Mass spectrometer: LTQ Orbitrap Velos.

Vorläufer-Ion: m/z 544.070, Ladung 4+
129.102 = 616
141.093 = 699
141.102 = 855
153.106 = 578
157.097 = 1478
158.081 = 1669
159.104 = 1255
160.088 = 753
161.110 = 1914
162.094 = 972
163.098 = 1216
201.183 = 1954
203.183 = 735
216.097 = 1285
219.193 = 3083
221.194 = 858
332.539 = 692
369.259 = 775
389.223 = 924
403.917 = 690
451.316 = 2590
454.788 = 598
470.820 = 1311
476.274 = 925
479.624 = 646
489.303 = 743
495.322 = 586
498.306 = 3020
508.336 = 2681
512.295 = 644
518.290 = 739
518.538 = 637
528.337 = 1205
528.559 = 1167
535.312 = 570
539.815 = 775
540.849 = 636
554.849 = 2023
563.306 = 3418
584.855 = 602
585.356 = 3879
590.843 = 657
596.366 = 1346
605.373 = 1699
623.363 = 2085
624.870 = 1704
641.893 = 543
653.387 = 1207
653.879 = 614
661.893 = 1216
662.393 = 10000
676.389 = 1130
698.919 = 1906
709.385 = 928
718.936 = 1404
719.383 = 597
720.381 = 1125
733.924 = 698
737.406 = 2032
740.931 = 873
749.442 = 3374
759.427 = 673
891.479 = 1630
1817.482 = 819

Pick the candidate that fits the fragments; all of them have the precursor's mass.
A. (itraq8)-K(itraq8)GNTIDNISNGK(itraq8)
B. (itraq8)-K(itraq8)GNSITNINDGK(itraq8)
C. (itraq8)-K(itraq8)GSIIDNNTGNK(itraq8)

Final answer: B, (itraq8)-K(itraq8)GNSITNINDGK(itraq8). Counting the matched b and y ions gives 5 for A, 11 for B and 3 for C.

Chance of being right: 99%
Fragment assignments:
| m/z | ion |
|---|---|
| 369.259 | b1(2+) |
| 451.316 | y1 |
| 454.788 | b3(2+) |
| 489.303 | b4-18(2+) |
| 498.306 | b4(2+) |
| 508.336 | y2 |
| 539.815 | prec-17(4+) |
| 554.849 | b5(2+) |
| 596.366 | b6-18(2+) |
| 605.373 | b6(2+) |
| 623.363 | y3 |
| 653.387 | b7-18(2+) |
| 653.879 | b7-17(2+) |
| 662.393 | b7(2+) |
| 718.936 | b8(2+) |
| 720.381 | y4-17 |
| 737.406 | y4 |